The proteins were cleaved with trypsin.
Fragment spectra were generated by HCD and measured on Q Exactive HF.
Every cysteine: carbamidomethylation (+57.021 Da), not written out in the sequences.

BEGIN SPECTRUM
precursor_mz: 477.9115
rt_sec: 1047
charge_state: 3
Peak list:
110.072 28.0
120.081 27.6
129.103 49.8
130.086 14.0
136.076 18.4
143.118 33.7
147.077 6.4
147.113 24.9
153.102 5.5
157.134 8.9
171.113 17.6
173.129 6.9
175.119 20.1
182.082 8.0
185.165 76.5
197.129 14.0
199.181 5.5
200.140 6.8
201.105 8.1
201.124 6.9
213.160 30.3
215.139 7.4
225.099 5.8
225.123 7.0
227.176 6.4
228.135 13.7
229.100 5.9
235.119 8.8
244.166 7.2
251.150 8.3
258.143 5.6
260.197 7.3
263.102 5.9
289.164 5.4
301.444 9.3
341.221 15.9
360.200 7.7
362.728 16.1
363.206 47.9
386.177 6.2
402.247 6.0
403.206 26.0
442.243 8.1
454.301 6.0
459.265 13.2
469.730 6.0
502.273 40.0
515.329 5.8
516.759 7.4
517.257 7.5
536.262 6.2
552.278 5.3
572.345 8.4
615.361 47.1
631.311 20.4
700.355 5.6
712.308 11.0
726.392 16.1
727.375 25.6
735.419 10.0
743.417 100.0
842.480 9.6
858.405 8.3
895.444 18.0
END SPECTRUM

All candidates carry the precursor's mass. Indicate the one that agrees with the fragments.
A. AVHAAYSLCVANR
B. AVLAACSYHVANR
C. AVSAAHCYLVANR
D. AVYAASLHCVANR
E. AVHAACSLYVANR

C

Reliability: 99%
What each peak is: 110.07: Imm-H, 136.08: Imm-Y, 143.12: a2, 153.10: b2-H2O, 171.11: b2, 175.12: y1, 258.14: b3, 289.16: y2, 360.20: y3, 442.24: y4-NH3, 459.27: y4, 516.76: y8++, 517.26: y8++ isotope, 552.28: y9++, 572.35: y5, 631.31: y11++, 735.42: y6, 895.44: y7